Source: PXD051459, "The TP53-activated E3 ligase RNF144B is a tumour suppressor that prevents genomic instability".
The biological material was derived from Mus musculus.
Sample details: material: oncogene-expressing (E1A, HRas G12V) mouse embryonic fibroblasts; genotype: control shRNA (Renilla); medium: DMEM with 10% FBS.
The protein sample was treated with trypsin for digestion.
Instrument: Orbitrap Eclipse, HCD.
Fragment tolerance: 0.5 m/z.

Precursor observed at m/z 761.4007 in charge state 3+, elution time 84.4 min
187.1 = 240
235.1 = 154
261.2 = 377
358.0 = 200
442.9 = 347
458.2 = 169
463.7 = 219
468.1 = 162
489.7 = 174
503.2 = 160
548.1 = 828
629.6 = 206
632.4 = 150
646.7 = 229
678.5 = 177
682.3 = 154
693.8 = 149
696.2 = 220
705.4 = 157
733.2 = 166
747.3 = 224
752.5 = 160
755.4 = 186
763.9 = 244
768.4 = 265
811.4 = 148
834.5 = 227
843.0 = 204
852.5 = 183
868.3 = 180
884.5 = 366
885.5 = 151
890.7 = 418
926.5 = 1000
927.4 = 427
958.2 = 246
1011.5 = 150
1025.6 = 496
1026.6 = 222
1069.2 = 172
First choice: RDPVTLEDVYPIHMILENK
Match confidence: very high
Close rivals: none
Modified residues: none | Calculated monoisotopic mass: 2281.1777 Da | Precursor mass error: +1.1 ppm | Protein: General transcription factor 3C polypeptide 1 (Gtf3c1, Q8K284) | Residues: 89-107 | Organism: Mus musculus | Observed mass: 2281.180 Da
Fragment ions: b8 926.5 | y9^2+ 548.1 | b9 1025.6 | b8 M+1 927.4 | b15^2+ 890.7 | y2 261.2 | y7 884.5 | y7^2+ 442.9 | b13^2+ 768.4 | b9 M+1 1026.6 | b8^2+ 463.7 | y10^2+ 629.6 | precursor-H2O^3+ 755.4 | y4 503.2 | b6 682.3 | y7 M+1 885.5 | b17^2+ 1011.5 | b7 811.4